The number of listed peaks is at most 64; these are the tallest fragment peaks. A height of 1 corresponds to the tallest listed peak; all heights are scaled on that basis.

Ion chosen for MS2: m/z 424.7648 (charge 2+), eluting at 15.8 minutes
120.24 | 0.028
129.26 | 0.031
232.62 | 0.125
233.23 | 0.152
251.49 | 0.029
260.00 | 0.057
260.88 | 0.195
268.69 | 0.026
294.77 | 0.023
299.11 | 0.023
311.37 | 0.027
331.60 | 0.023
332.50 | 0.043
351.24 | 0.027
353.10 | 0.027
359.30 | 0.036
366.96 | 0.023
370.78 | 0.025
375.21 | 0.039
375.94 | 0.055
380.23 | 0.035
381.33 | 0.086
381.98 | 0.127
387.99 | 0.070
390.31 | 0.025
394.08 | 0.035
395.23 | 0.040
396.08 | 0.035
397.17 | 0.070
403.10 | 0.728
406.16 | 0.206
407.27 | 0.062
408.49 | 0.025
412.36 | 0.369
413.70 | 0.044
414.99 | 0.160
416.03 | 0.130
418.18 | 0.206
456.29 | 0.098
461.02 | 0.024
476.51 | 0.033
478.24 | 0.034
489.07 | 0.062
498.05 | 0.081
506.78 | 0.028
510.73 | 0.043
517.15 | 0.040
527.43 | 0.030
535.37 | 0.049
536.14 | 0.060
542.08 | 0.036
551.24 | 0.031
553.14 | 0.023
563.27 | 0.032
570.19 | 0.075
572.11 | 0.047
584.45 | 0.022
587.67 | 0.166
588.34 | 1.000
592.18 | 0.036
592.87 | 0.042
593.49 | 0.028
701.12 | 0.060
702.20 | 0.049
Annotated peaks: 260.00 -> y2 +IK, 387.99 -> y3 +K, 517.15 -> y4 +E, 588.34 -> y5 +A, 260.88 -> b2 +FI, 461.02 -> b4 +AE, 570.19 -> y5-H2O, 572.11 -> b5-NH3
ID: FIAEKIK - 0.98
Precursor mass error: -2.0 ppm
Cleavages seen: 4 of 6
Protein match: Phosphoglucomutase (C8U37_106131, A0A2T5IMG8)
Position in protein: 384-390
Protein's organism: Trichococcus patagoniensis

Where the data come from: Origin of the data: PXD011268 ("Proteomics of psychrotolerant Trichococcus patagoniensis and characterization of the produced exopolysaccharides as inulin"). The biological source of the sample is Trichococcus patagoniensis. Recorded for this sample: strain: DSM 18806T; material: cells; treatment: growth at 30 °C; extract: French press lysate, in-gel tryptic digest; fraction: gel slice a. The peptides come from proteins digested with trypsin. For these measurements the instrument was LTQ Orbitrap and fragmentation was done by CID. Fragment m/z values are accurate only to about 0.5.